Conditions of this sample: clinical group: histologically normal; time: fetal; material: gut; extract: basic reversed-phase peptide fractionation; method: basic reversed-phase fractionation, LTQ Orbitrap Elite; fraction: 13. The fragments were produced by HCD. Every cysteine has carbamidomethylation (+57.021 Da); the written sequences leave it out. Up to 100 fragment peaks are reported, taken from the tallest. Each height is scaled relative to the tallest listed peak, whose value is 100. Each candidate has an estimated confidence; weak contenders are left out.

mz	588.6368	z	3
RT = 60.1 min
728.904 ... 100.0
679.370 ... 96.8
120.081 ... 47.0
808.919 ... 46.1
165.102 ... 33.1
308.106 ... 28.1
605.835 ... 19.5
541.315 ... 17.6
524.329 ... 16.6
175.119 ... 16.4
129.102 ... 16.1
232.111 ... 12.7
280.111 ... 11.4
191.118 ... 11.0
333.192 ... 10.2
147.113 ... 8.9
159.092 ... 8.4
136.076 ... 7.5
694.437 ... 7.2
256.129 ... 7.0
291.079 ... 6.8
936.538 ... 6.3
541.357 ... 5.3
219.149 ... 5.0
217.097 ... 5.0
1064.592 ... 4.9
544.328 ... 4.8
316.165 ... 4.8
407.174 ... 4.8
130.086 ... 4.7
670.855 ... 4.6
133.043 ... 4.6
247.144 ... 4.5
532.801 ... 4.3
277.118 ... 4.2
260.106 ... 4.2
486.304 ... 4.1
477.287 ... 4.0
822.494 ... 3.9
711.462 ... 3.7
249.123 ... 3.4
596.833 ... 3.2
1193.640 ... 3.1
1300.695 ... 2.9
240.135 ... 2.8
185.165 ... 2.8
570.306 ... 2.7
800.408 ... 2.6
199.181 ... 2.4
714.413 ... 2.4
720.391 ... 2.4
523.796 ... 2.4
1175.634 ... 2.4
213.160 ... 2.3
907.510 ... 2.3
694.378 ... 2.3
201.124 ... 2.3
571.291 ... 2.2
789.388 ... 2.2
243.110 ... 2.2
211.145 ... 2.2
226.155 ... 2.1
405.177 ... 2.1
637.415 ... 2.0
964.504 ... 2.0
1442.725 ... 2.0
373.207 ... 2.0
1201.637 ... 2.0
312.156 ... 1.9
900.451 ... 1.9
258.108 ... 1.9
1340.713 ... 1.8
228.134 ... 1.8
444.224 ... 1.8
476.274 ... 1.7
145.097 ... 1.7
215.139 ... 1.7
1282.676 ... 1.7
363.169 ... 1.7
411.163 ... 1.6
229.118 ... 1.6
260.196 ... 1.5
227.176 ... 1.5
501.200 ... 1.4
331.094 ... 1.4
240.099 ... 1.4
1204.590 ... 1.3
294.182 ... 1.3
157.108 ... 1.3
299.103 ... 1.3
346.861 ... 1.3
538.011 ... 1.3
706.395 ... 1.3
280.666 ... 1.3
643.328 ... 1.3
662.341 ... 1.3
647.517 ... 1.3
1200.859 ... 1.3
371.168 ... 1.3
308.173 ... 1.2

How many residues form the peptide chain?
Residue count: 14.

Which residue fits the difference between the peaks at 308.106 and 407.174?
Gap: 99.068 | Match: valine (V) | Residue mass: 99.068

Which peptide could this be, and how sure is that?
{"FCVFEQNQGLPLRR": "99%"}

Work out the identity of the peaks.
120.08 imm F, 133.04 imm C(cam), 157.11 y1-H2O, 175.12 y1, 211.15 int(LP), 219.15 int(VF-CO), 232.11 int(CV-CO), 240.10 int(EQ-H2O), 243.11 int(QN), 247.14 int(VF), 249.12 int(FE-CO), 258.11 int(EQ), 260.11 int(CV), 277.12 int(FE), 280.11 a2, 308.11 b2, 371.17 int(QNQ), 405.18 int(FEQ), 407.17 b3, 477.29 y8^2, 524.33 y4-NH3, 532.80 y9-NH3^2, 541.32 y9^2, 541.36 y4, 596.83 y10-H2O^2, 605.84 y10^2, 637.42 y5-NH3, 670.86 y11-NH3^2, 679.37 y11^2, 694.44 y6-NH3, 711.46 y6, 720.39 y12-NH3^2, 728.90 y12^2, 800.41 y13-NH3^2, 808.92 y13^2, 822.49 y7-NH3, 936.54 y8-NH3, 1064.59 y9-NH3, 1193.64 y10-NH3, 1340.71 y11-NH3